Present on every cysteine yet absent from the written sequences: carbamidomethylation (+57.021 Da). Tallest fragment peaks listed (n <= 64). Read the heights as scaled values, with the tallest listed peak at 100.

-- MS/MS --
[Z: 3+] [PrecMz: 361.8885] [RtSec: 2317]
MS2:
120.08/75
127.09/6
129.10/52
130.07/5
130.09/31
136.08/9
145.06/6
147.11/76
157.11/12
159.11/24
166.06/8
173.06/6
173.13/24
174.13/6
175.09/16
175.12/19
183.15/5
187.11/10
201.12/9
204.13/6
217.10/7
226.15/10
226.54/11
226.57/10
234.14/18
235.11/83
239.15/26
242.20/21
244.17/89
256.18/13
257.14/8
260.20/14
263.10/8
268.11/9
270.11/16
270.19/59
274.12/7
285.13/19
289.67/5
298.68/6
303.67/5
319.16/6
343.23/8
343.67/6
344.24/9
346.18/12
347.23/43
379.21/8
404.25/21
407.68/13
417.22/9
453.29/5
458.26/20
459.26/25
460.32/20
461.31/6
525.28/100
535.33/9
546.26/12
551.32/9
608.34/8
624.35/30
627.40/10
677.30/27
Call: VRPGDVISIK, almost certain
Calculated mass: 1082.6448 Da
Explained intensity: 38%
Bonds covered: 6 of 9
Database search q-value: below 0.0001
Organism: Fervidobacterium pennivorans
Observed mass: 1082.644 Da
Termini: one end was not made by the enzyme
Fragment matches: 120.08 b2-NH3²⁺, 129.10 y1-H2O, 130.09 y1-NH3, 147.11 y1, 239.15 b2-NH3, 256.18 b2, 260.20 y2, 270.11 PGD internal, 303.67 b6-H2O²⁺, 347.23 y3, 525.28 b5, 624.35 b6

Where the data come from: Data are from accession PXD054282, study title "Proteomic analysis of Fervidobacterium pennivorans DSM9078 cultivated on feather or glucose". Species sampled: Fervidobacterium pennivorans DSM 9078. Conditions of this sample: strain: DSM 9078; genome: CP003260. Peptides were generated by digestion with trypsin. Instrument of acquisition: Orbitrap Exploris 480.